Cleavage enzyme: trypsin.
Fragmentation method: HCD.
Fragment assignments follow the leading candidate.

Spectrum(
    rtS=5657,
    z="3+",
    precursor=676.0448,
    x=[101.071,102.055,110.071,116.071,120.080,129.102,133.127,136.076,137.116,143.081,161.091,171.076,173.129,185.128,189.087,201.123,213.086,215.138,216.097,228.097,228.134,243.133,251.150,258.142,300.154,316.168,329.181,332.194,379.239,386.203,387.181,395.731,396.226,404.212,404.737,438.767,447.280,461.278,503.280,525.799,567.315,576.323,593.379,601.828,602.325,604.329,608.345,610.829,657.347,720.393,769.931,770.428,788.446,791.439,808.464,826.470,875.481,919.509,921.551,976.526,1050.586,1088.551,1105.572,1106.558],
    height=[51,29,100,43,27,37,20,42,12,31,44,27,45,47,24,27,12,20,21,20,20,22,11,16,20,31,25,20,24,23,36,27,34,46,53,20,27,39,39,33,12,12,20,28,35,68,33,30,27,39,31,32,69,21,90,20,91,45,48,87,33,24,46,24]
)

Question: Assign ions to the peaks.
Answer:
101.071 imm(Q)
102.055 imm(E)
110.071 imm(H)
129.102 y1-H2O
161.091 internal-TS-CO
171.076 internal-TS-H2O
173.129 internal-LS-CO
185.128 internal-IA
189.087 internal-TS
201.123 internal-LS
215.138 internal-TL
216.097 internal-SQ
228.134 internal-VQ
243.133 internal-IE
251.150 internal-LH
258.142 y2-H2O
329.181 y6-H2O²⁺
332.194 b6-NH3²⁺
386.203 y3-H2O
395.731 b7-H2O²⁺
396.226 b7-NH3²⁺
404.212 y3
404.737 b7²⁺
461.278 b8²⁺
503.280 y4
525.799 b9²⁺
567.315 b10-H2O²⁺
576.323 b10²⁺
593.379 b5
604.329 y5
610.829 b11-H2O²⁺
657.347 y6-H2O
788.446 y7
791.439 b7-NH3
808.464 b7
875.481 y8
921.551 b8
976.526 y9
1050.586 b9
1088.551 y10-NH3
1105.572 y10

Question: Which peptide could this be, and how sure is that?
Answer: {"KLHTLSQIETSIATVQEK": 0.99}

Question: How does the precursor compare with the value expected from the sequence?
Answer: The calculated m/z is 676.0441, so the error is +1.0 ppm.

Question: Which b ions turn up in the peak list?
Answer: b5, b7, b8, b9 and b10.